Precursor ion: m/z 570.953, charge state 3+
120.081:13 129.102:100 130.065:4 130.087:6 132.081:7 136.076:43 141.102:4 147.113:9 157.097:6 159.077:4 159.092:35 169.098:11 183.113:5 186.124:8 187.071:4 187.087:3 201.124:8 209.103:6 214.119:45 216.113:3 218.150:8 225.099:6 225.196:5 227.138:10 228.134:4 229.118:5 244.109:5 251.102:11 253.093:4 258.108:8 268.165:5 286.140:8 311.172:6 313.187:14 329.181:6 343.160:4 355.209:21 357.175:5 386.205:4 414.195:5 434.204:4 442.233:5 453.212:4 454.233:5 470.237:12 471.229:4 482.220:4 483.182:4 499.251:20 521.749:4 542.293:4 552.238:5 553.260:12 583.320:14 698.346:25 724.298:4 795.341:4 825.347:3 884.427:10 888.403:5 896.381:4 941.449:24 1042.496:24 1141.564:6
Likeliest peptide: [Carbamidomethyl]-VGVEGAVTGWDLDHAK 0.90
Elemental formula: C75H115N21O25; Monoisotopic mass: 1709.8373 Da; Intensity explained: 72%; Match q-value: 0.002; Precursor neutral mass: 1709.837 Da; Stretches of unproven order: none
Interpreted peaks: 129.102 a1, 130.087 y1-NH3, 147.113 y1, 157.097 b1, 159.077 internal TG, 159.092 immonium W, 186.124 a2, 187.071 internal EG, 201.124 y2-NH3, 209.103 internal HA, 214.119 b2, 216.113 internal GW-CO, 218.150 y2, 225.099 internal DH-CO, 228.134 internal GAV, 229.118 internal VE, 244.109 internal GW, 253.093 internal DH, 258.108 internal EGA, 286.140 internal GVE, 313.187 b3, 329.181 internal GAVT, 343.160 internal GVEG, 355.209 y3, 357.175 internal VEGA, 434.204 y7-NH3++, 442.233 b4, 453.212 y4-NH3, 470.237 y4, 471.229 y8++, 499.251 b5, 521.749 y9++, 583.320 y5, 698.346 y6, 884.427 y7, 941.449 y8, 1042.496 y9, 1141.564 y10

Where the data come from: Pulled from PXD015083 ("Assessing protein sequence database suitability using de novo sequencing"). The study evaluates automated de novo peptide sequencing as a way to judge whether tandem mass spectra contain peptide spectra and whether a protein sequence database suits a sample from unsequenced species or mixed communities. Various samples were analysed, including human cells, nematodes, insects, cave bear bone, fish hydrogel and glacial silt; this run is the ampullae of Lorenzini hydrogel from a little skate. Hydrogel squeezed from ampullae of Lorenzini, diluted in PPS surfactant/Tris, reduced (TCEP), alkylated (iodoacetamide), trypsin digested overnight, acidified, MCX solid phase extraction; label-free data-dependent LC-MS/MS on Orbitrap. Recorded for this sample: organism: Leucoraja erinacea (little skate); material: ampullae of Lorenzini hydrogel; extract: tryptic digest, MCX solid phase extraction. Protease used: trypsin. Ion dissociation was performed by HCD.